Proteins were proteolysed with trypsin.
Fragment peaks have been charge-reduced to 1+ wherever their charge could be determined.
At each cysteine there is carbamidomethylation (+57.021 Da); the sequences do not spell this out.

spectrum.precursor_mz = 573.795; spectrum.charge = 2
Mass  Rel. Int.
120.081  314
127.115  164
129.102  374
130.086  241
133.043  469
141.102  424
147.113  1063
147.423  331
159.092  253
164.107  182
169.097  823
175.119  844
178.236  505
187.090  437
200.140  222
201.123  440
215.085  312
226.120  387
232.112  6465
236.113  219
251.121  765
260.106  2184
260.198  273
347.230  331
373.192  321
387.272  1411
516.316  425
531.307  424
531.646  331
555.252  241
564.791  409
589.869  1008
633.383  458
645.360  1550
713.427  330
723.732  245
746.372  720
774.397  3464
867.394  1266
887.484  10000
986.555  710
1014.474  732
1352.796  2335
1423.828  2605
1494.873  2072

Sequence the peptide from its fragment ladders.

Precursor m/z 573.795 at 2+ works out to 1145.575 Da neutral mass.

Here is the y series, read from the C-terminus and starting from water plus a proton (19.018):
y1 175.119: +156.101 = R
y3 387.272: +212.153 = a gap that may be L/I + V (this step gives no order)
y4 516.316: +129.044 = E
y5 645.360: +129.044 = E
y6 774.397: +129.037 = E
y7 887.484: +113.087 = L/I
y8 986.555: +99.071 = V
Going from the last y ion to the whole peptide (MH+): 160.03 = C(+57.02)

b ladder (N-terminus first), start = proton (1.007):
b2 260.106: +259.099 = a gap that may be C(+57.02) + V, or M + Q (this step gives no order)
b3 373.192: +113.086 = L/I

So far the sequence reads CVLEEE[212.153 Da]R, with masses in place of the unread parts. I and L are not distinguished.

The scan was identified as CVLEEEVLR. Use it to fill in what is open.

VL accounts for the 212.153 gap (calc. 212.152).
Whole peptide: calculated 1145.575 Da, measured 1145.575.

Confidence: 0.99
Ions assigned:
133.043 a1
175.119 y1
232.112 a2
260.106 b2
373.192 b3
387.272 y3
516.316 y4
564.791 parent-H2O++
645.360 y5
774.397 y6
887.484 y7
986.555 y8